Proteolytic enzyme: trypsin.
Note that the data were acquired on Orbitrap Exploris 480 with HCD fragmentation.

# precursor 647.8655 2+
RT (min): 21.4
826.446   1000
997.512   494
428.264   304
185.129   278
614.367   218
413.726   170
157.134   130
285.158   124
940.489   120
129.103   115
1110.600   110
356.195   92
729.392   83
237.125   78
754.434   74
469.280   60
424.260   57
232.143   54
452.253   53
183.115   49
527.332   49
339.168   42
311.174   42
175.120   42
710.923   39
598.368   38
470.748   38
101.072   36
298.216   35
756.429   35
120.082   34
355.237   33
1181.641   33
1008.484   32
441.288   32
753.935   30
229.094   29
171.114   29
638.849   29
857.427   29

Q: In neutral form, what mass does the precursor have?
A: 1293.716 Da [(m/z − 1.00728) × 2].

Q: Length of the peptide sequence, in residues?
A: Residues: 13.

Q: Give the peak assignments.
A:
a2 157.134
int IG 171.114
y1 175.120
b2 185.129
y2 232.143
int IGN 285.158
b3 298.216
b4 355.237
y7-H2O++ 356.195
y8++ 413.726
y4 428.264
b5-NH3 452.253
b5 469.280
y9++ 470.748
y5 527.332
y6 614.367
y7 729.392
y8 826.446
y9 940.489
y10 997.512
y11 1110.600
y12 1181.641

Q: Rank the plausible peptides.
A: IAIGNPDSVPVGR
Match probability: 99%
Could also be: -

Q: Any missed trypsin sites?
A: None.

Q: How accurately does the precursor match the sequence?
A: We calculate m/z 647.8593, so the error is +9.5 ppm.

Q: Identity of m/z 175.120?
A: m/z 175.120 is identified as y1, representing the last residue (R), charge 1+.